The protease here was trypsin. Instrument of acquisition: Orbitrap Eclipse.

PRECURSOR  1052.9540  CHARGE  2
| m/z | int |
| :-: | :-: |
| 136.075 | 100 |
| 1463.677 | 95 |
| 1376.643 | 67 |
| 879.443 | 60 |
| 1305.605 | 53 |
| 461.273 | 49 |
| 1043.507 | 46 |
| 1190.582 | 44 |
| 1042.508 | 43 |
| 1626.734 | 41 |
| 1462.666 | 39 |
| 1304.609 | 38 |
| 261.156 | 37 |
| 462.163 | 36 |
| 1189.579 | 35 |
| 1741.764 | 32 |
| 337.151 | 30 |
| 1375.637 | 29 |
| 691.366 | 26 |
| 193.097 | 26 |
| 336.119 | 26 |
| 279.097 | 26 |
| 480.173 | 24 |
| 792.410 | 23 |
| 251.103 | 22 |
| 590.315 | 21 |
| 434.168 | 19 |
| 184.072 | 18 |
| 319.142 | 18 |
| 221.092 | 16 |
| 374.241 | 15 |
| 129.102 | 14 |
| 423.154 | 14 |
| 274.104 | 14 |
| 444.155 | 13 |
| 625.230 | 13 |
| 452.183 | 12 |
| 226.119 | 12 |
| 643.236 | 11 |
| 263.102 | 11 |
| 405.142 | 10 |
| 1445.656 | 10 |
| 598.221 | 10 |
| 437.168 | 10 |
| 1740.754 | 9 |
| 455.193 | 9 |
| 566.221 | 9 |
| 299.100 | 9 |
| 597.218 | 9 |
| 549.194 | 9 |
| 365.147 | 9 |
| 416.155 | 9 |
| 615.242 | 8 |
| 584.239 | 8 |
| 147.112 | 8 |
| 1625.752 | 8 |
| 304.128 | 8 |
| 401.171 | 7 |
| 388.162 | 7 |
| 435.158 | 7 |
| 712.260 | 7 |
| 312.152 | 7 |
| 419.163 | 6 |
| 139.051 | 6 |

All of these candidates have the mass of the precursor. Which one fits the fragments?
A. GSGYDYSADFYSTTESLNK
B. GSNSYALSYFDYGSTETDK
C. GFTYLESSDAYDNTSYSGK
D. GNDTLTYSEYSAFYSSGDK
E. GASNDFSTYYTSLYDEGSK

Option A: GSGYDYSADFYSTTESLNK. Matched b and y ions per candidate: 18 for A, 1 for B, 1 for C, 1 for D and 1 for E.

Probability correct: 99%
Annotation: y1-H2O (129.102), imm(Y) (136.075), y1 (147.112), b3-H2O (184.072), int(GY-CO) (193.097), int(GY) (221.092), int(YS) (251.103), y2 (261.156), int(DF) (263.102), int(SAD) (274.104), int(YD) (279.097), int(GYD) (336.119), a4 (337.151), b4 (365.147), y3 (374.241), int(SGYD) (423.154), int(DYSA) (437.168), y4 (461.273), b5-H2O (462.163), b5 (480.173), y5 (590.315), a6 (615.242), b6-H2O (625.230), b6 (643.236), y6 (691.366), b7-H2O (712.260), y7 (792.410), y8 (879.443), y9 (1042.508), y9 M+1 (1043.507), y10 (1189.579), y10 M+1 (1190.582), y11 (1304.609), y11 M+1 (1305.605), y12 (1375.637), y13-NH3 (1445.656), y13 (1462.666), y14 (1625.752), y15 (1740.754)